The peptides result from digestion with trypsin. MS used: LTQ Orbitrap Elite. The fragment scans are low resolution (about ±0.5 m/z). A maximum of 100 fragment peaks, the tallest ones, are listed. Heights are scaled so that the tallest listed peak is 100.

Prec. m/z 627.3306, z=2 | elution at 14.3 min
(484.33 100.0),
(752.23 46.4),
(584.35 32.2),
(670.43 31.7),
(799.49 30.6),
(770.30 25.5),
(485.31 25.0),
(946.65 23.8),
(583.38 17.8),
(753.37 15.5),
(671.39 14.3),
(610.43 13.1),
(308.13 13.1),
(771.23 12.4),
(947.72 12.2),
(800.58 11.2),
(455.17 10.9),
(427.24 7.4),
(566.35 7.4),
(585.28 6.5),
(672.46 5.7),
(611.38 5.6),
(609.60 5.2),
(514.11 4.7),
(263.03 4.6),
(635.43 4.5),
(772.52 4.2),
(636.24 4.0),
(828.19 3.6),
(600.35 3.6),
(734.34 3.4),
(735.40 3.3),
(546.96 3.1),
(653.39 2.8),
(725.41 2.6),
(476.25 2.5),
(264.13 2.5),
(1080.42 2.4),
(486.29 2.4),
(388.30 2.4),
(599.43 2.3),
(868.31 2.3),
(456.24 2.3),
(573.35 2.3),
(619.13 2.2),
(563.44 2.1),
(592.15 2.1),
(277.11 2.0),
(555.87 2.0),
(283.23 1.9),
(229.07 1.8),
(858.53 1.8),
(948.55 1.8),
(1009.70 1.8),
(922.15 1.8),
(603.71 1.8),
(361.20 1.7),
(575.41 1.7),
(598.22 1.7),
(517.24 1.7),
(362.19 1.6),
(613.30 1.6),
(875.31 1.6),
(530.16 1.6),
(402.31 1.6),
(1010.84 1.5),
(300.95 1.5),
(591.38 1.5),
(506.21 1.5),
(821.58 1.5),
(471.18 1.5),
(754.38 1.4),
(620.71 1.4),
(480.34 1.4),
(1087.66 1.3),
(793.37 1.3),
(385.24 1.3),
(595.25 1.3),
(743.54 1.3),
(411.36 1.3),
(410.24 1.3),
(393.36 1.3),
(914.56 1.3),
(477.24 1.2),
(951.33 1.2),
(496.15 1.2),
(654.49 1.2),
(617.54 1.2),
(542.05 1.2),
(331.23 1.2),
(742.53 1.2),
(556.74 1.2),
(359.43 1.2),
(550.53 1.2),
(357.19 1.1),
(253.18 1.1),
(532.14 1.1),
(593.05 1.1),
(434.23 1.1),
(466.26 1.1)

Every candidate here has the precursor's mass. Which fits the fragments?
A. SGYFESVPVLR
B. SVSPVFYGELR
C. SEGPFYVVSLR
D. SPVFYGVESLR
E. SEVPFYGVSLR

Choice A (SGYFESVPVLR).

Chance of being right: 99%
Annotated peaks: 308.13 (b3); 427.24 (a4); 455.17 (b4); 456.24 (b4 M+1); 484.33 (y4); 485.31 (y4 M+1); 583.38 (y5); 670.43 (y6); 671.39 (y6 M+1); 770.30 (b7); 771.23 (b7 M+1); 799.49 (y7); 800.58 (y7 M+1); 946.65 (y8); 947.72 (y8 M+1)